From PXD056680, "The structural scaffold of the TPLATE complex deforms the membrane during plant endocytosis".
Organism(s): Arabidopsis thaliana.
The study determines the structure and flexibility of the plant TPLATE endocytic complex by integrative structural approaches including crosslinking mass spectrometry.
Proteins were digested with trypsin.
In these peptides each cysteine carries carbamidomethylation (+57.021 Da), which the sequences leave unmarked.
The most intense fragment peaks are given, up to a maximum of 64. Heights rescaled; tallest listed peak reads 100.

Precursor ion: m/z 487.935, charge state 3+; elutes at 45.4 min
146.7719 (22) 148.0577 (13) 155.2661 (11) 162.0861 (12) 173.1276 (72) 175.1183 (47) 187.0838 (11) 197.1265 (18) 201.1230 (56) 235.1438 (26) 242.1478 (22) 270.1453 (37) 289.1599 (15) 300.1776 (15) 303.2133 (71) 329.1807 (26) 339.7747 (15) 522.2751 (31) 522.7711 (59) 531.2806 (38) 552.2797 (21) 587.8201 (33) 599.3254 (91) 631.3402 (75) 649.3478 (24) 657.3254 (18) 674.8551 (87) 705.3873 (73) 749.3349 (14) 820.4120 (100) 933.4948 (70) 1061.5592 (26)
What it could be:
  LSSLQIDSSIDKR, 99%
Formula: C61H108N18O23
Calculated mass: 1460.7835 Da
Matched intensity: 74%
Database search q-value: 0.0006
Precursor neutral mass: 1460.783 Da
Ions assigned: 173.1276 a2 | 175.1183 y1 | 201.1230 b2 | 242.1478 int. LQ | 270.1453 b3-H2O | 303.2133 y2 | 329.1807 int. SLQ | 522.2751 y9-H2O(2+) | 522.7711 y9-NH3(2+) | 531.2806 y9(2+) | 587.8201 y10(2+) | 631.3402 y11(2+) | 674.8551 y12(2+) | 705.3873 y6 | 820.4120 y7 | 933.4948 y8 | 1061.5592 y9